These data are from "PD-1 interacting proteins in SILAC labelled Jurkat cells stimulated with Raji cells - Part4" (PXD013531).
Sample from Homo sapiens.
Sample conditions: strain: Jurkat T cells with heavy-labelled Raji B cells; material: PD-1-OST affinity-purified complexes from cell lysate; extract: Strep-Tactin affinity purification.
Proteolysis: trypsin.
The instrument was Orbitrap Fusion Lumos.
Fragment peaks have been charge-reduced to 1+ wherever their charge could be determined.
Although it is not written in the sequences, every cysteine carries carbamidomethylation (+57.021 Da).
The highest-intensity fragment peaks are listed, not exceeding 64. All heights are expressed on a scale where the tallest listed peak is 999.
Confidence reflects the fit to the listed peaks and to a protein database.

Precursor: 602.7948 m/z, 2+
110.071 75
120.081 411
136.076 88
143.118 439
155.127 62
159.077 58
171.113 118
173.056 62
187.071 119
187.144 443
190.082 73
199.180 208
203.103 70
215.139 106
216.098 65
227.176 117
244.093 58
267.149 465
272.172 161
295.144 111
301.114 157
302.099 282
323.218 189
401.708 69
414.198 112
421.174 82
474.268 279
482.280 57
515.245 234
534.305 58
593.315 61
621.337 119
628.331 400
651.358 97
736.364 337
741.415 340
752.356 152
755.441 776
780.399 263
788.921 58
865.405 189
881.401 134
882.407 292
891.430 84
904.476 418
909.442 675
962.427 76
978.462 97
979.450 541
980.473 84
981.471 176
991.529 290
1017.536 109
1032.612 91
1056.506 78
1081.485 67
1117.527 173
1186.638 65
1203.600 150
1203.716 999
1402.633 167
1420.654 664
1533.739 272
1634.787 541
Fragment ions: Y immonium = 136.076; b2 = 173.056; b3 = 301.114; y4 = 414.198; y5 = 515.245; y6 = 628.331; y7 = 741.415; y8 = 904.476
Call: DGQYLLTGGDR[Label:13C(6)15N(4)]
Assignment confidence: 90%
Mods: a heavy SILAC label on R11 | Molecular formula: C44[13C]6H79N11[15N]4O19 | Bonds covered: 6 of 10 | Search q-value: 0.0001 | Protein: Lipopolysaccharide-responsive and beige-like anchor protein (LRBA, P50851) | Protein positions: 2790-2800 | Taxon: Homo sapiens